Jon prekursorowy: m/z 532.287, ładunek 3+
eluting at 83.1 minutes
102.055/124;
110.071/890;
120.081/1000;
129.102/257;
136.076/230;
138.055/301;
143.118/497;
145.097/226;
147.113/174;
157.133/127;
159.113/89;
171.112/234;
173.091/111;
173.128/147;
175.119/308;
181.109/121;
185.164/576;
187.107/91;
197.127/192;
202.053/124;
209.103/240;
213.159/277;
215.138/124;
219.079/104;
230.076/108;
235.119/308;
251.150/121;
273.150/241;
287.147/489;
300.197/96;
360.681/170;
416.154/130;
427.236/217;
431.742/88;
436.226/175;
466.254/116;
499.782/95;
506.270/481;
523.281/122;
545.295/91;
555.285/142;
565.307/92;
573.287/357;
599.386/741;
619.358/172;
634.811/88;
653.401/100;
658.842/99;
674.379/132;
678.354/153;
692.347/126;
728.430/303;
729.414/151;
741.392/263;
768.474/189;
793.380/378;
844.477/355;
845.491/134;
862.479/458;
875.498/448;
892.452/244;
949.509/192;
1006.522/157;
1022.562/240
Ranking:
  HALGGHFFEPTILR | firm
PTMs: none | Explained intensity: 38% | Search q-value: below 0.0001 | Neutral mass: 1593.839 Da | Residues whose order the peaks leave open: H1-A2, L3-G5, P10-L13
Annotation:
ion	m/z
y1	175.119
y5	599.386
y5(2+)	300.197
y6	728.430
y7	875.498
y8	1022.562
b2	209.103
b5	436.226
b6	573.287
b6(2+)	287.147
b7(2+)	360.681
a2	181.109
a6	545.295
imm E	102.055
imm H	110.071
imm F	120.081

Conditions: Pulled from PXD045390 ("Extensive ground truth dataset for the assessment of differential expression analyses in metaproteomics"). Digestion: trypsin. These are HCD spectra acquired on Orbitrap Exploris 480.